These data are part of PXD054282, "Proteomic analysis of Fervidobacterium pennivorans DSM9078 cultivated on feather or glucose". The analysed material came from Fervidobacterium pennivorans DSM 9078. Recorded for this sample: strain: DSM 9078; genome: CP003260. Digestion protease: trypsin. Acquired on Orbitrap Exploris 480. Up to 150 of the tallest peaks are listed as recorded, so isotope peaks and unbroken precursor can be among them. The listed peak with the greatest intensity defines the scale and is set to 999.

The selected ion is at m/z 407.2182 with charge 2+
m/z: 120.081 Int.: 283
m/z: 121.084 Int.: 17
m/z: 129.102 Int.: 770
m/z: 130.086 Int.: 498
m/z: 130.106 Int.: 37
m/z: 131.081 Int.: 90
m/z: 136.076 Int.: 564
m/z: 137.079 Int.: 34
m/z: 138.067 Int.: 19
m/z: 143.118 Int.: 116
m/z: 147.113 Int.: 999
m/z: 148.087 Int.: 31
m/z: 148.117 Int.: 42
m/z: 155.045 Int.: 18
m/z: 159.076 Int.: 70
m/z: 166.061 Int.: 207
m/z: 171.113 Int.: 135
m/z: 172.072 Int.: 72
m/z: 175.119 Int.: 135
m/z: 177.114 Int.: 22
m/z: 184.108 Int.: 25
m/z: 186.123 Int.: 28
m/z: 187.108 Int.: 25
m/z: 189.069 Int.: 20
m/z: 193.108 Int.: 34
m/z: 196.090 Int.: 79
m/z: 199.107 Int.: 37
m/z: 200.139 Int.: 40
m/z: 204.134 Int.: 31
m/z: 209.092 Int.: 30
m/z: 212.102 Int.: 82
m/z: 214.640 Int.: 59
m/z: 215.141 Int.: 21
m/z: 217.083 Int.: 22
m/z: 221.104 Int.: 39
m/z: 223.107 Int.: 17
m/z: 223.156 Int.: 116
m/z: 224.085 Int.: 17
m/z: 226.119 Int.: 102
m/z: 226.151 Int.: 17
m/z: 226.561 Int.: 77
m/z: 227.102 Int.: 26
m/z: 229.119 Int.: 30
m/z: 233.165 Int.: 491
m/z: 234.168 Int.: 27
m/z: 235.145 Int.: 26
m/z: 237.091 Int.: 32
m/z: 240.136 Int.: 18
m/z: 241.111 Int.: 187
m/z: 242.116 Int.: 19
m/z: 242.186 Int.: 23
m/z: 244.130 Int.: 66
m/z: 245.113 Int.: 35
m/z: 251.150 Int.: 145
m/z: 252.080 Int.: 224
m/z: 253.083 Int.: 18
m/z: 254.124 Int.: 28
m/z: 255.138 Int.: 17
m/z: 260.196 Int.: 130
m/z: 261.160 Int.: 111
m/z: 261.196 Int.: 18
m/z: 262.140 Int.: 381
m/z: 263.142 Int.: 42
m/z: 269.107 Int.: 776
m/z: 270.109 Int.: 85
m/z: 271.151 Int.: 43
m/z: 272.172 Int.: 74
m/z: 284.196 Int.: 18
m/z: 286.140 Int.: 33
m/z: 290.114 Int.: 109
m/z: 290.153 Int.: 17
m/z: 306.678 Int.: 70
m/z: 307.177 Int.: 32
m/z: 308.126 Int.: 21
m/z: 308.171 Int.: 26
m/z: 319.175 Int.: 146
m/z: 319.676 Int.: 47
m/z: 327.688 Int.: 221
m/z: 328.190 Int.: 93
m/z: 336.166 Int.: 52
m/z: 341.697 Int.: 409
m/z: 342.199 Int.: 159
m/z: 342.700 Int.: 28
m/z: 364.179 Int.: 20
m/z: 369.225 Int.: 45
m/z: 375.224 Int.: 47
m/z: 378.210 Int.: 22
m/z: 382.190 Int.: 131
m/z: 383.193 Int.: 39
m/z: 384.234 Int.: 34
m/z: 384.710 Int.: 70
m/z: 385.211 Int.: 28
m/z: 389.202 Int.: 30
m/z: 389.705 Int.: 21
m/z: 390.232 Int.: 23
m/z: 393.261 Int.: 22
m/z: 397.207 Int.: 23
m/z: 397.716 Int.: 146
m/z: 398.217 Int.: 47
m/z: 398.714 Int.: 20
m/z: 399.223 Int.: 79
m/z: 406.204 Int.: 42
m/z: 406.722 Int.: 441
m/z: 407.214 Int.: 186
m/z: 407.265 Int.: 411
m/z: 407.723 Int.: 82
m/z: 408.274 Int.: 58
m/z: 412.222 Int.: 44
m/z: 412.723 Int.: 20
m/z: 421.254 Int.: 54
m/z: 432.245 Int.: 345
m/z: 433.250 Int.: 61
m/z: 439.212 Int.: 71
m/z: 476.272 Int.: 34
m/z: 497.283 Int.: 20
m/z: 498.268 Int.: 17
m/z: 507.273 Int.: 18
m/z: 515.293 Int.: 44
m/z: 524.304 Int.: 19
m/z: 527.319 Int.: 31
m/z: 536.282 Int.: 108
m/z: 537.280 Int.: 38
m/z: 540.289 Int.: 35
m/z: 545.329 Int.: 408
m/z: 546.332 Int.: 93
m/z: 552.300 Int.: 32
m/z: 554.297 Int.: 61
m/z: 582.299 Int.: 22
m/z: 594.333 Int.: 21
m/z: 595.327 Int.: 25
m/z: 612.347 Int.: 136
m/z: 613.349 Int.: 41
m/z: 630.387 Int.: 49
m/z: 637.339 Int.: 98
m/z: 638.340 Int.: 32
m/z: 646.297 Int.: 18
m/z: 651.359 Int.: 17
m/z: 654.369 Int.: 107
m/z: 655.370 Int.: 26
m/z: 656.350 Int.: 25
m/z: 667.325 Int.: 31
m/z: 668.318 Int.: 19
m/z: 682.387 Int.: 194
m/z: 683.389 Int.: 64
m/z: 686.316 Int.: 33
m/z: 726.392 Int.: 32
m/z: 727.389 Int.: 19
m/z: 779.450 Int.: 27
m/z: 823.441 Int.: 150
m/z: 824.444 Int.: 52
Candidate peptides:
  MHIGIDK - 99%
Modified residues: none
Matched intensity: 44%
Bond coverage: 6 of 6
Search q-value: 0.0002
Taxon: Fervidobacterium pennivorans
Neutral mass: 812.422 Da
Order not shown by the fragments: none
Peak assignments: y1-H2O at 129.102, y1-NH3 at 130.086, y1-H2O M+1 at 130.106, y1 at 147.113, y1 M+1 at 148.117, a2 at 241.111, a2 M+1 at 242.116, y2-H2O at 244.130, y2-NH3 at 245.113, y2 at 262.140, y2 M+1 at 263.142, b2 at 269.107, b2 M+1 at 270.109, int(IGI) at 284.196, int(GID) at 286.140, int(HIG) at 308.171, y6 2+ at 341.697, y6 2+ M+1 at 342.199, y6 2+ M+2 at 342.700, b3-H2O at 364.179, y3 at 375.224, b3 at 382.190, b3 M+1 at 383.193, int(IGID) at 399.223, int(HIGI) at 421.254, y4 at 432.245, y4 M+1 at 433.250, b4 at 439.212, a5 at 524.304, y5-H2O at 527.319, y5 at 545.329, y5 M+1 at 546.332, b5 at 552.300, b6 at 667.325, y6 at 682.387, y6 M+1 at 683.389
Probably co-isolated: LGNIPNPPKDR [z=3] - b2 at 171.113, y1 at 175.119, y4 at 515.293, y5 at 612.347, y6 at 726.392, y7 at 823.441